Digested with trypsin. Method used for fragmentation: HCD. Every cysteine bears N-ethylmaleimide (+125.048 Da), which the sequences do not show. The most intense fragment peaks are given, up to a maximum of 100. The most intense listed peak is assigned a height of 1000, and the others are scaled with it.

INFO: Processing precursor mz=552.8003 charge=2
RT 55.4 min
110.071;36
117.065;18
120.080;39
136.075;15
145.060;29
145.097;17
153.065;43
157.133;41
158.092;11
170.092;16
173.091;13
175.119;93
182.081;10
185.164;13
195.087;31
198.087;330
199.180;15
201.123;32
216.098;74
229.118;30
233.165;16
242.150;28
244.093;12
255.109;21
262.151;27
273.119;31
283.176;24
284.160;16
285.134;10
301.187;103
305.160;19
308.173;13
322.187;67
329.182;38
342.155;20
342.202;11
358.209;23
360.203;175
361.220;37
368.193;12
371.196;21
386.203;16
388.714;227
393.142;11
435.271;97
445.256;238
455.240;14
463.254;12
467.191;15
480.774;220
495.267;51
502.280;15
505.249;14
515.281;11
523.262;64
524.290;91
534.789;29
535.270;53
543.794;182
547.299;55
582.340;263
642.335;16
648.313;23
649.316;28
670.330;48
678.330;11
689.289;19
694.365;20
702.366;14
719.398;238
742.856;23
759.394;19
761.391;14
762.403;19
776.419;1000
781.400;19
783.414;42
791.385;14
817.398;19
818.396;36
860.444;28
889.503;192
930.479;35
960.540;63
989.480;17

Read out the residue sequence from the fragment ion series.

Taking the precursor at m/z 552.8003 with its charge of 2+, we get a neutral mass of 1103.586 Da.

The y ions, taken from the C-terminus, build up from water plus a proton (19.018):
y1 175.119: +156.101 = R
y2 322.187: +147.068 = F
y3 435.271: +113.084 = L/I
y4 582.340: +147.069 = F
y5 719.398: +137.058 = H
y6 776.419: +57.021 = G
y7 889.503: +113.084 = L/I
y8 960.540: +71.037 = A
Delta mass, final y ion to intact peptide (MH+): 144.05 = tentatively G + S, order unknown

b-ion series, N-terminus onward, starting at 1.007 (a proton):
b2 145.060: +144.053 = tentatively G + S, order unknown
b3 216.098: +71.038 = A
b4 329.182: +113.084 = L/I
b5 386.203: +57.021 = G
b6 523.262: +137.059 = H
b7 670.330: +147.068 = F
b8 783.414: +113.084 = L/I
b9 930.479: +147.065 = F
Delta mass, final b ion to full peptide (MH+ minus water): 156.10 = R

Combined: [gap 144.053]ALGHFLFR. These steps give only the mass of each gap. L is written for L/I.

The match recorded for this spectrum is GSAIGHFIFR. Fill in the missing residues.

GS weighs 144.053, for the gap of 144.053.
Whole peptide: calculated 1103.588 Da, measured 1103.586.

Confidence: 0.99
Annotation: y1 = 175.119; y2 = 322.187; y3 = 435.271; y4 = 582.340; y5 = 719.398; y5++ = 360.203; y6 = 776.419; y6++ = 388.714; y7 = 889.503; y7++ = 445.256; y8 = 960.540; y8++ = 480.774; y9++ = 524.290; b2 = 145.060; b3 = 216.098; b4 = 329.182; b5 = 386.203; b6 = 523.262; b7 = 670.330; b8 = 783.414; b9 = 930.479; y1-NH3 = 158.092; y2-NH3 = 305.160; y5-NH3 = 702.366; y6-NH3 = 759.394; y9-H2O++ = 515.281; b3-H2O = 198.087; b5-H2O = 368.193; b6-H2O = 505.249; a2 = 117.065; a4 = 301.187; a5 = 358.209; a6 = 495.267; a7 = 642.335; prec-H2O++ = 543.794; int. GH = 195.087; int. AIG = 242.150; int. HF = 285.134; int. IGH = 308.173; int. GHF = 342.155; int. IGHF = 455.240; Imm-H = 110.071; Imm-F = 120.080